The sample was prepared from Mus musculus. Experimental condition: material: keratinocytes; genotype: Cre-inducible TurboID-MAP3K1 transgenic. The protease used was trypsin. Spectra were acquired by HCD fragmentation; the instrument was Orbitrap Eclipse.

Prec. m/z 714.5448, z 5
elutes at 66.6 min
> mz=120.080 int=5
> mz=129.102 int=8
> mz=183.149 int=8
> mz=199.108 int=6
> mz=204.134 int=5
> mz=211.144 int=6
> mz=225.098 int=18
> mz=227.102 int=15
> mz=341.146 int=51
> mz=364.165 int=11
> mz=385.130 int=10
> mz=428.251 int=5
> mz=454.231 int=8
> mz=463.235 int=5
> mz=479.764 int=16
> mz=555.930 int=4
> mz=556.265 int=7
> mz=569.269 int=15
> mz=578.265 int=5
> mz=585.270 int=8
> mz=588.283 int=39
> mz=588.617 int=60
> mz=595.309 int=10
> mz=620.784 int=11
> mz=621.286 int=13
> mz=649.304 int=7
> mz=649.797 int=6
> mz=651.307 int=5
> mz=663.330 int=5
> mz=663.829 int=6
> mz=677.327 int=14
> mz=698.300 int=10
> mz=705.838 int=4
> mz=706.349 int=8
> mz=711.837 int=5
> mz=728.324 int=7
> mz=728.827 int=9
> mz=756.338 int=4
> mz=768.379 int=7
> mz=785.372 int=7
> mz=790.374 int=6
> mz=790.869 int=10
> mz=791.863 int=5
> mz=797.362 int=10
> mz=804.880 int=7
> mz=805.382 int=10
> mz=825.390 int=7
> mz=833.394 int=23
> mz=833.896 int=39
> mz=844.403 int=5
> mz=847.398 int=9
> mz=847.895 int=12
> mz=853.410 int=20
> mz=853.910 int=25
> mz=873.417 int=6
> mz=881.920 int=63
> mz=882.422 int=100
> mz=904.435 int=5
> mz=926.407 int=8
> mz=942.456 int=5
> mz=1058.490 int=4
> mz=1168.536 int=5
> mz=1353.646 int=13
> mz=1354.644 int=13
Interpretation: no confident match
Precursor neutral mass: 3567.688 Da